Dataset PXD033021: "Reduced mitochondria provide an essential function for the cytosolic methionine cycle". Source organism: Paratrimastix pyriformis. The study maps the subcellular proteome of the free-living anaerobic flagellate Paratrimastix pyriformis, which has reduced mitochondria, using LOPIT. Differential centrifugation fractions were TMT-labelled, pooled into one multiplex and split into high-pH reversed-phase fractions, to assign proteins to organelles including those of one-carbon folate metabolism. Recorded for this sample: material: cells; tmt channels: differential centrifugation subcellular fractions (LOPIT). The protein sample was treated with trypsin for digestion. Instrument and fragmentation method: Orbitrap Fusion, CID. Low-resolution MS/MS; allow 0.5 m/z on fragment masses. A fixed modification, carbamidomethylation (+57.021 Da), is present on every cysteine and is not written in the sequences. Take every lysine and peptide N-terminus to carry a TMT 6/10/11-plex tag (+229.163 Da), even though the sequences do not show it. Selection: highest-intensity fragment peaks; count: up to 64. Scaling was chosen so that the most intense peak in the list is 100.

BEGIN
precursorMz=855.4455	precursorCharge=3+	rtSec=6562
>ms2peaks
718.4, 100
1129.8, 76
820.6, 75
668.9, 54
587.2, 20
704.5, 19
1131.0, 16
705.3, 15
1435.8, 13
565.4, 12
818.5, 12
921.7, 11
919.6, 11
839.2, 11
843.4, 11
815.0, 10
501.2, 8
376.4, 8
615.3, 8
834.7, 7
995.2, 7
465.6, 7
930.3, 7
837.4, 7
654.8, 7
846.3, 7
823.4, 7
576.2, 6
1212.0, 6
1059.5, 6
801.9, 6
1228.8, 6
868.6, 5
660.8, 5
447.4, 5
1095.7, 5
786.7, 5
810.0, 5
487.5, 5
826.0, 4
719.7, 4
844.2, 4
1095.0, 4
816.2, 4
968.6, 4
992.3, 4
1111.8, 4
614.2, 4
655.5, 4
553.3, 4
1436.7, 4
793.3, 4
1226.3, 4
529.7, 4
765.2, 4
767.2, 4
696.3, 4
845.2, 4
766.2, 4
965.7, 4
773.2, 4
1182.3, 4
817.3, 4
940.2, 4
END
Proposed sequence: AFGCAGHAGDYVPLTLEEAK - 99%
Modified residues: only the fixed ones
Calculated mass: 2563.3147 Da
Precursor mass error: +0.0 ppm
Share of listed intensity explained: 50%
Cleavages seen: 8 of 19
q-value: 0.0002
Source protein: fructose-bisphosphate aldolase (FBA, A0SNW9)
Measured neutral mass: 2563.315 Da
Order not shown by the fragments: A1-D10, P13-L14, L16-E17
Peak identities: y1 376.4, y2 447.4, y8++ 565.4, b10++ 587.2, b11++ 668.9, b12++ 718.4, y5 818.5, y6 919.6, b16-H2O++ 921.7, b17++ 995.2, y8-H2O 1111.8, y8 1129.8, y8 isotope 1131.0, y9 1228.8, b12 1435.8, b12 isotope 1436.7